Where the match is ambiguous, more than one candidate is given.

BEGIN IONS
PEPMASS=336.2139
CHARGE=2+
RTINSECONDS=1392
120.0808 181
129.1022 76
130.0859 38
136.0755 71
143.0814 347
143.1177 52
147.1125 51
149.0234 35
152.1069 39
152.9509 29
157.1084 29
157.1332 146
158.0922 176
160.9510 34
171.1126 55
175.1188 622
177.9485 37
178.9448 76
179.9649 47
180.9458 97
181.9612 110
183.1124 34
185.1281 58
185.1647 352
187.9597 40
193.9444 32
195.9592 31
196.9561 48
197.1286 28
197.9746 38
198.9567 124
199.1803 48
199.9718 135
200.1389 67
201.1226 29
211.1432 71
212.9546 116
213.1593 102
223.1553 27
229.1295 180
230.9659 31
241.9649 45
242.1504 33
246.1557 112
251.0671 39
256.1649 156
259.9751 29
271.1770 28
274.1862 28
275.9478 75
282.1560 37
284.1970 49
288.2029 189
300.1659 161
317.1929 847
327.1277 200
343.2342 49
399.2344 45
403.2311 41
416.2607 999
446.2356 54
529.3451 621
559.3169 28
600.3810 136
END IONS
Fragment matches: {"175.1188": "y(1) +R", "246.1557": "y(2) +A", "317.1929": "y(3) +A", "416.2607": "y(4) +V", "529.3451": "y(5) +L", "600.3810": "y(6) +A", "143.0814": "b(2) +AA", "256.1649": "b(3) +L", "157.1084": "y(1)-H2O", "158.0922": "y(1)-NH3", "229.1295": "y(2)-NH3", "300.1659": "y(3)-NH3", "399.2344": "y(4)-NH3", "143.1177": "internal VA-CO", "157.1332": "internal AL-CO", "171.1126": "internal VA", "185.1281": "internal AL", "185.1647": "internal LV-CO", "213.1593": "internal LV", "242.1504": "internal VAA", "284.1970": "internal ALV"}
Interpretation: AALVAAR (95%)
Formula: C29H54N10O8; Share of listed intensity explained: 66%; Bond coverage: 6 of 6; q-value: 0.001; Order not shown by the fragments: none

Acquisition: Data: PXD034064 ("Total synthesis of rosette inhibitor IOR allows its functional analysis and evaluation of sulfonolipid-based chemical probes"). Enzyme: trypsin.